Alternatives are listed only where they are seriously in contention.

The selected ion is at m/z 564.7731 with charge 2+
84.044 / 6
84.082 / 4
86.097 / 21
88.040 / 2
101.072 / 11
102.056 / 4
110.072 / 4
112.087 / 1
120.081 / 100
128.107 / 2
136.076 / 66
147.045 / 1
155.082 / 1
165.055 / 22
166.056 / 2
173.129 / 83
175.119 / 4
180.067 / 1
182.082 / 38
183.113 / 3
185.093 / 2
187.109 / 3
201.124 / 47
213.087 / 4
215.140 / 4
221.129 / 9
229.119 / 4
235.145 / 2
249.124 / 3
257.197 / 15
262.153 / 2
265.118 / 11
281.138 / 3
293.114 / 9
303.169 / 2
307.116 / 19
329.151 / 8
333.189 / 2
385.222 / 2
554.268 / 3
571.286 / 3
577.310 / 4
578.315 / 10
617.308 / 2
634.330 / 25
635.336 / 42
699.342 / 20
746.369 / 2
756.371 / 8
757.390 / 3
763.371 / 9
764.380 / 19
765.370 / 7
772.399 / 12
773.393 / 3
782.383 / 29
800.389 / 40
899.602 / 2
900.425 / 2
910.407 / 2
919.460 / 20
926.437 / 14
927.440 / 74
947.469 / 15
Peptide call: DIREGQTFY
Estimated confidence: 99%
Modifications: none
Chemical formula: C50H73N13O17
Calculated monoisotopic mass: 1127.5247 Da
Error: +6.1 ppm
Intensity explained: 49%
Backbone bonds with an ion: 6 of 8
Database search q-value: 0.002
From protein: Mitochondrial peptide methionine sulfoxide reductase (MSRA, Q9UJ68)
Neutral mass: 1127.532 Da
Order taken from the database: D1-I2, E4-G5
Marked peaks: immonium E-18 (84.044); immonium L/I (86.097); a1 (88.040); immonium Q (101.072); immonium E (102.056); immonium R-17 (112.087); immonium F (120.081); immonium Y (136.076); y1 (182.082); a2 (201.124); b2 (229.119); b4-17^2 (249.124); y2 (329.151); b3 (385.222); b5 (571.286); b6 (699.342); a7 (772.399); b7-18 (782.383); b7 (800.389); y7 (900.425); b8 (947.469)
Looks chimeric with: TVYEGPFASR/2 at m/z 563.78, with y1 (175.119); y2 (262.153); y3 (333.189); y5 (577.310); y6 (634.330); y7 (763.371); y8 (926.437)

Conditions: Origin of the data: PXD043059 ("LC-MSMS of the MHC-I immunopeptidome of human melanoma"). The sample analysed here came from Homo sapiens. Recorded for this sample: extract: MHC class I immunoprecipitated peptides. Undigested sample; no protease applied. Mass spectrometer used: orbitrap.